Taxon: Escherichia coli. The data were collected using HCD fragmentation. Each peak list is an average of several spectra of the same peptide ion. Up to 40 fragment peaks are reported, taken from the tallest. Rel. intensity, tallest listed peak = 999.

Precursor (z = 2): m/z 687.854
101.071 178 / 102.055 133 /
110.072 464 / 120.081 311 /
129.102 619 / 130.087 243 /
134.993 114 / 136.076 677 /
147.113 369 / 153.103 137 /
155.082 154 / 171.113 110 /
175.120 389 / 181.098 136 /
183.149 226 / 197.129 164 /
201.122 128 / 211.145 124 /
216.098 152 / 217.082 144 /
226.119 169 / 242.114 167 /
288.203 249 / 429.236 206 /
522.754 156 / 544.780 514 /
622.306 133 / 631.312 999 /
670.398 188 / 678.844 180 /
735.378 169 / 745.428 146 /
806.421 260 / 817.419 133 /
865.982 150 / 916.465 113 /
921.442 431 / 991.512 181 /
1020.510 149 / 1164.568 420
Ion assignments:
  175.12 y1 +R
  735.38 y6
  806.42 y7 +A
  921.44 y8 +D
  1020.51 y9 +V
  1164.57 y11 +GS
  631.31 y12^2 +P
  211.15 b2 +LP
  183.15 a2
  678.84 precursor-H2O^2
  242.11 int PGS
  101.07 immonium Q
  102.06 immonium E
  120.08 immonium F
ID: LPGSVDAFEQGVR
P(correct): 0.99
Intensity explained: 41% | Backbone bonds with an ion: 7 of 12 | Stretches of unproven order: G3-S4, F8-V12